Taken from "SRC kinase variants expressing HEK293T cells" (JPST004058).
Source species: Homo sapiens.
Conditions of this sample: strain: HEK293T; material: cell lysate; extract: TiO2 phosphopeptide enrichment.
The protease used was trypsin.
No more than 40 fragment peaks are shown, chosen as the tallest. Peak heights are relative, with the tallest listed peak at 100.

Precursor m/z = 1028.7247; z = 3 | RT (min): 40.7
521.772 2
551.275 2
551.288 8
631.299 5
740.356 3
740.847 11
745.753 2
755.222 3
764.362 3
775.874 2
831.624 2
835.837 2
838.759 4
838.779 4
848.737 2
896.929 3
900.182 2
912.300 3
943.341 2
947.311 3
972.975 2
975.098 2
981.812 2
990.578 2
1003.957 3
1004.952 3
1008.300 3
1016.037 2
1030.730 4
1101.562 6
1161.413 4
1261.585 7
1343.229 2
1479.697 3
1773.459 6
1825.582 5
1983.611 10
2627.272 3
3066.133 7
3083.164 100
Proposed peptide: AM[+15.9949]DNHS[+79.9663]DS[+79.9663]EEELAAFC[+57.0215]PQLDDSTVAR (prob. 0.90)
Theoretical neutral mass: 3083.1563 Da
Explained intensity: 22%
Bonds covered: 7 of 25
Source protein: Reticulophagy regulator 3 (RETREG3, Q86VR2)
Residues: 253-278
Species: Homo sapiens
Marked peaks: y_10(2+) (551.275), y_11(2+) (631.299), y_13(2+) (740.356), y_14(2+) (775.874), b_14(2+) (838.759), y_16(2+) (896.929), b_15(2+) (912.300), b_16-H3PO4(2+) (943.341), y_10 (1101.562), b_19(2+) (1161.413), y_11 (1261.585), y_13 (1479.697), b_16 (1983.611)